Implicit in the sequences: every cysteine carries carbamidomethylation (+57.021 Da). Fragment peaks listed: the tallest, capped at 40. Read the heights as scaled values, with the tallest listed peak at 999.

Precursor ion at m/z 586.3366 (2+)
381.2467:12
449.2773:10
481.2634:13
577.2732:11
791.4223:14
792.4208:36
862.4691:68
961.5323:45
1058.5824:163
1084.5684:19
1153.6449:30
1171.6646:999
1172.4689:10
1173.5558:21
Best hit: LPVAQSQK(+72.02)TK, 35%
Labelled peaks:
381.2467:12 = b4
449.2773:10 = unknown
481.2634:13 = y8^2
577.2732:11 = unknown
791.4223:14 = y6
792.4208:36 = unknown
862.4691:68 = y7
961.5323:45 = y8
1058.5824:163 = y9
1084.5684:19 = unknown
1153.6449:30 = unknown
1171.6646:999 = parent
1172.4689:10 = unknown
1173.5558:21 = unknown

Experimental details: Organism of origin: Mus musculus. Sample conditions: material: kidney. Digest: trypsin. Acquisition was done on timsTOF Pro. Fragment m/z values are singly charged equivalents where a charge could be assigned, and as recorded otherwise.